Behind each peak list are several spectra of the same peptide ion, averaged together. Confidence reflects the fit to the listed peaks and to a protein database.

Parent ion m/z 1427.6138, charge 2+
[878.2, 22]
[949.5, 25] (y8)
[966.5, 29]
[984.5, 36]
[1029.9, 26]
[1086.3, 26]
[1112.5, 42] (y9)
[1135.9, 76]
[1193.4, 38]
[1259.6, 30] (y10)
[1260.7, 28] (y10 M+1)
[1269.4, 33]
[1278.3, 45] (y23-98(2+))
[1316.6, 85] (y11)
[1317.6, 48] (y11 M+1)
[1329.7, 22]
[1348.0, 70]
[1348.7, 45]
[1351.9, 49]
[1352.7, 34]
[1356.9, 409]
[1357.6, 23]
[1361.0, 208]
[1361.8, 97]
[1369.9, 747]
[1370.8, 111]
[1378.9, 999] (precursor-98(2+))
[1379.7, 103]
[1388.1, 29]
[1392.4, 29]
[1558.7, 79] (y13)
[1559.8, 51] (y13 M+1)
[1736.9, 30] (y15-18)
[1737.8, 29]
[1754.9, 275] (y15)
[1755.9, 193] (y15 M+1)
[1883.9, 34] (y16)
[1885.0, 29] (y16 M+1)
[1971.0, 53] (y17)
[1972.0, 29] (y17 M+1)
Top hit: SNTS(+79.97)DVLSSEPVNQGFYEQHASSYK, 40%; alternatively S(+79.97)NTSDVLSSEPVNQGFYEQHASSYK, 30%; alternatively SNT(+79.97)SDVLSSEPVNQGFYEQHASSYK, 20%
The peaks do not settle the modification site.

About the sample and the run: The sample was obtained from Plasmodium falciparum. Fragmentation mode: CID. Fragment tolerance: 0.5 m/z.